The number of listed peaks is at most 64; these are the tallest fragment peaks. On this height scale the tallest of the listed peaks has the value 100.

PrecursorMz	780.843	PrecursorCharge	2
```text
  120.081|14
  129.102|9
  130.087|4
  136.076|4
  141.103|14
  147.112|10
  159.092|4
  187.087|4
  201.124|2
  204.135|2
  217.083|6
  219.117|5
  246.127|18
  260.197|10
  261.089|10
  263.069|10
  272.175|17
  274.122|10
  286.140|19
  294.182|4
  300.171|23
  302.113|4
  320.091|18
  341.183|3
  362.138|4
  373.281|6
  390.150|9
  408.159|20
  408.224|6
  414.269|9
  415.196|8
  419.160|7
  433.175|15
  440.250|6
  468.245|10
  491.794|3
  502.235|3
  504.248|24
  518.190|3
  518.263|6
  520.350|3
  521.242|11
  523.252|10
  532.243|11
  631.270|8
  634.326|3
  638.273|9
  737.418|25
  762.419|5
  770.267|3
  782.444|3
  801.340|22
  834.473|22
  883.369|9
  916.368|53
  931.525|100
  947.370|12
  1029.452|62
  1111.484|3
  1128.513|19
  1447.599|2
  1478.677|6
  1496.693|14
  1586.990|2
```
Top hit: LGDM[+15.9949]VIDYDDNFK
Chance of being right: 0.90
Modifications: oxidation on M4 | Formula: C68H101N15O25S | Calculated monoisotopic mass: 1559.6814 Da | Explained intensity: 44% | Bond coverage: 11 of 12
Peak annotations: 120.08 -> Imm-F, 129.10 -> y1-18, 130.09 -> y1-17, 136.08 -> Imm-Y, 147.11 -> y1, 286.14 -> b3, 294.18 -> y2, 320.09 -> int. GDM[+15.9949], 362.14 -> int. DM[+15.9949]V, 408.22 -> y3, 419.16 -> int. GDM[+15.9949]V, 433.18 -> b4, 468.25 -> b5-64, 504.25 -> a5, 523.25 -> y4, 532.24 -> b5, 638.27 -> y5, 801.34 -> y6, 916.37 -> y7, 1029.45 -> y8, 1111.48 -> y9-17, 1128.51 -> y9, 1447.60 -> y12
Probably mixed in: LWDTDPPPPEPLGK [z=2] - 204.14 -> y2, 300.17 -> b2, 414.27 -> y4, 415.20 -> b3, 631.27 -> b5, 737.42 -> y7, 834.47 -> y8, 931.53 -> y9

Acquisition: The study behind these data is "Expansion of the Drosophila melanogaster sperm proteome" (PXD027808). Organism of origin: Drosophila melanogaster. Experimental condition: strain: w1118; material: sperm from seminal vesicles; time: 7 days old; medium: cornmeal medium. Digestion: trypsin. What were the spectra measured on? Q Exactive.